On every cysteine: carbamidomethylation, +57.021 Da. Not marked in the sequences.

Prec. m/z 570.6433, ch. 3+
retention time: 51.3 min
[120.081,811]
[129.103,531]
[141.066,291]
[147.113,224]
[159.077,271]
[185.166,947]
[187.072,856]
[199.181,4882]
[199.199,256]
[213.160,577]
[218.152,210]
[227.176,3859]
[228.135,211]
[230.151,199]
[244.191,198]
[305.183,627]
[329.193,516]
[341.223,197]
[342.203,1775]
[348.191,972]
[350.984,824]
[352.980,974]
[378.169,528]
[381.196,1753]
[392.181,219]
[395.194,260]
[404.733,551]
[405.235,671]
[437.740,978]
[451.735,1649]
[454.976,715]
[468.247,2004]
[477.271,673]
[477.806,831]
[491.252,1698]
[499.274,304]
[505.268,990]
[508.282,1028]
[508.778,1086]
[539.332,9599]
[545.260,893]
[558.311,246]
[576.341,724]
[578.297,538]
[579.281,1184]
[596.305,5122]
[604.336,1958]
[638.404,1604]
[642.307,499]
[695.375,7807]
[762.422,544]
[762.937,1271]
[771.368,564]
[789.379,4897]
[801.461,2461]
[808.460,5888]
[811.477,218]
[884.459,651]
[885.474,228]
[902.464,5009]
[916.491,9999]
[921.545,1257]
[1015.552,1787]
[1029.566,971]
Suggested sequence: GETKEPFLLVQYSAK (very high)
Precursor error: +2.6 ppm | Bond coverage: 11 of 14 | From protein: Stannin (SNN, O75324) | Taxon: Homo sapiens | Neutral mass: 1708.908 Da | Residues the ladder does not order: G1-E2, T3-E5
Interpreted peaks:
m/z 147.113: y1
m/z 218.152: y2
m/z 305.183: y3
m/z 468.247: y4
m/z 596.305: y5
m/z 695.375: y6
m/z 348.191: y6(2+)
m/z 808.460: y7
m/z 404.733: y7(2+)
m/z 921.545: y8
m/z 762.422: y13(2+)
m/z 187.072: b2
m/z 545.260: b5
m/z 642.307: b6
m/z 789.379: b7
m/z 395.194: b7(2+)
m/z 902.464: b8
m/z 451.735: b8(2+)
m/z 1015.552: b9
m/z 508.282: b9(2+)
m/z 129.103: y1-18
m/z 578.297: y5-18
m/z 579.281: y5-17
m/z 771.368: b7-18
m/z 884.459: b8-18
m/z 499.274: b9-18(2+)
m/z 159.077: a2
m/z 185.166: int LV-28
m/z 199.181: int LL-28
m/z 213.160: int LV
m/z 227.176: int LL
m/z 228.135: int VQ
m/z 230.151: int TK
m/z 120.081: imm F

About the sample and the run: The sample was taken from Homo sapiens. Note that fragmentation was by HCD.